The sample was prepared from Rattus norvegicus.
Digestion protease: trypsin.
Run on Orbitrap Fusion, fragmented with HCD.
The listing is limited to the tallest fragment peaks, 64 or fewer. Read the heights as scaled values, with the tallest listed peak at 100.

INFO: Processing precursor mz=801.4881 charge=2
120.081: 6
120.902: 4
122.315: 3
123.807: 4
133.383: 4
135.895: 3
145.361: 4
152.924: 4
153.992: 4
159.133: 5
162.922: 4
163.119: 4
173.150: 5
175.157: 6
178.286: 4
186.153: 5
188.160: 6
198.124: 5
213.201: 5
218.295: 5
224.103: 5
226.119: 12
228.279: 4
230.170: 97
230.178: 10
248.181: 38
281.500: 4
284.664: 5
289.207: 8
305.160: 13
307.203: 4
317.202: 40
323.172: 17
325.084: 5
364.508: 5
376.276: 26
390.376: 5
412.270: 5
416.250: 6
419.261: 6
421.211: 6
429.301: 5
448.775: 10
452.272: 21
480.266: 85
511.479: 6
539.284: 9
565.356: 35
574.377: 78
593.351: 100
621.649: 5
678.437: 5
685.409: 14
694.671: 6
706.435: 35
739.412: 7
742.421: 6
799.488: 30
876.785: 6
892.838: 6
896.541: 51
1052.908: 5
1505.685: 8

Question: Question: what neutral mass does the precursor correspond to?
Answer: Take the m/z, subtract 1.00728, multiply what remains by 2, and you get 1600.962 Da.

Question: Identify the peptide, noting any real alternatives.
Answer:
- (tmt)-SYLLPPQPTK(tmt) [99%]

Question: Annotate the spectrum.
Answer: 376.276 (y1), 574.377 (y3), 799.488 (y5), 896.541 (y6), 448.775 (y6(2+)), 317.202 (b1), 480.266 (b2), 593.351 (b3), 706.435 (b4), 685.409 (y4-17), 289.207 (a1), 452.272 (a2), 565.356 (a3), 678.437 (a4), 198.124 (internal PQ-28), 226.119 (internal PQ), 323.172 (internal PPQ), 230.170 (tag ion)

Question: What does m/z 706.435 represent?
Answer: The signal at m/z 706.435 corresponds to b4, namely the first 4 residues (SYLL), charge 1+.